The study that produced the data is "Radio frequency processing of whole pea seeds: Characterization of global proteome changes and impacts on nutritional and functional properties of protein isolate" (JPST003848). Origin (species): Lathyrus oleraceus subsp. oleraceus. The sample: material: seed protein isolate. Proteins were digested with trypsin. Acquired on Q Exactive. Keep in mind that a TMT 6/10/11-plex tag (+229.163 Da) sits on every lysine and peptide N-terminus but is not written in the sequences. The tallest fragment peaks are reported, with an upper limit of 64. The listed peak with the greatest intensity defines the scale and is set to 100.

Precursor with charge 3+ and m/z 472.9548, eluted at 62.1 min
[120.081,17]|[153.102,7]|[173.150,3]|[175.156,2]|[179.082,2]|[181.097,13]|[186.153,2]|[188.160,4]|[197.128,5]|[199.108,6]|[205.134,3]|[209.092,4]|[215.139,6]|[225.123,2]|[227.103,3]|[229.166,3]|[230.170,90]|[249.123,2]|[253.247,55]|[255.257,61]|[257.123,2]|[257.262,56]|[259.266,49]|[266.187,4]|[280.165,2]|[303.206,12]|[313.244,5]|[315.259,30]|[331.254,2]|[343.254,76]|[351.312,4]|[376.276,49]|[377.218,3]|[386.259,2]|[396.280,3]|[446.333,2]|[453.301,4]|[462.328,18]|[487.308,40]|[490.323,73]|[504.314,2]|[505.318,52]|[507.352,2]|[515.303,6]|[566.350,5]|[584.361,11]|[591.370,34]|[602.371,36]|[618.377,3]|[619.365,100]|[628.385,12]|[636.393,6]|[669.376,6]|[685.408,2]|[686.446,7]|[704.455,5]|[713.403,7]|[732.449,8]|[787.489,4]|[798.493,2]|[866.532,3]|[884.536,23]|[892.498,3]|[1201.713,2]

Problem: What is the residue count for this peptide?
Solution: Residues: 8.

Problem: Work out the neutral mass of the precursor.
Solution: 1415.843 Da [(m/z − 1.00728) × 3].

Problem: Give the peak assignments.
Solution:
immonium F	120.081
int. T[Dehydrated]P-28	153.102
int. T[Dehydrated]P	181.097
int. IT[Dehydrated]	197.128
int. PE-28	199.108
int. PE-18	209.092
int. PE	227.103
tag ion	230.170
a1	315.259
b1	343.254
y1	376.276
a2	462.328
y2-18	487.308
b2	490.323
y2	505.318
y3-18	584.361
a3	591.370
y3	602.371
b3	619.365
y4	685.408
a4	704.455
b4	732.449
y5	798.493

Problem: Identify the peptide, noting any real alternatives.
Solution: LFEIT[Dehydrated]PEK
Chance of being right: 90%
Runners-up: n/a

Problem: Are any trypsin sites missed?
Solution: There are none.

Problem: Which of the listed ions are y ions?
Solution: y1, y2, y3, y4 and y5.

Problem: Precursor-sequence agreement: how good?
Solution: Theoretical m/z = 472.9549, thus error = -0.3 ppm.

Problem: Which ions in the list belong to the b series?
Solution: b1, b2, b3 and b4.